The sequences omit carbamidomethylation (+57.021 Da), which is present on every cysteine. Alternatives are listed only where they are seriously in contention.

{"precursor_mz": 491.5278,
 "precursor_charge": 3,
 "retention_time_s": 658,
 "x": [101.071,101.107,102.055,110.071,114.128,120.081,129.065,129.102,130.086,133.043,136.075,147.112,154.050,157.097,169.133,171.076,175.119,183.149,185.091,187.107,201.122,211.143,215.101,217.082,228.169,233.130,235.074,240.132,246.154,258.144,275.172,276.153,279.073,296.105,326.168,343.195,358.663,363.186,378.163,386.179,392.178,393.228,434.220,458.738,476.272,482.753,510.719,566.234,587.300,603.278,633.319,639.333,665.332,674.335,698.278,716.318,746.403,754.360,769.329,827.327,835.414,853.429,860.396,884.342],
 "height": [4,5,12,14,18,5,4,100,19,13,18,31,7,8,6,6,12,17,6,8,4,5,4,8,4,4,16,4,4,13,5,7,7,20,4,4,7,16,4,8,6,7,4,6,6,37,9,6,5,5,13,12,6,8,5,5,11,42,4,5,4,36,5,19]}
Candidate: CYECGESGHFAR, 99%
Elemental formula: C60H85N19O21S2 | Theoretical neutral mass: 1471.5609 Da | Matched intensity: 19% | Bonds covered: 7 of 11 | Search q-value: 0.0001 | Stretches of unproven order: C1-E3, G5-E6, G8-H9
Peaks accounted for:
175.119	y1 +R
246.154	y2 +A
393.228	y3 +F
587.300	y5 +GH
674.335	y6 +S
860.396	y8 +GE
510.719	y9++ +C
566.234	y10-H2O++
133.043	a1
296.105	a2
102.055	E immonium
110.071	H immonium
120.081	F immonium
136.075	Y immonium
Likely interfering peptide: KVDYLSEK (2+, m/z 491.27): y1 147.112, b2 228.169, y2 276.153, b3 343.195, y3 363.186, y4 476.272, y5 639.333, y6 754.360, b7 835.414, y7 853.429

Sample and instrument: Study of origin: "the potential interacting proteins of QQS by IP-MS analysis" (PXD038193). The material is from Arabidopsis thaliana. Sample conditions: material: anthers; time: flower stage 12-15; genotype: QQS overexpression (35S:QQS-GFP); extract: anti-GFP immunoprecipitation. The protease used was trypsin. Spectra were acquired by HCD fragmentation; the instrument was LTQ.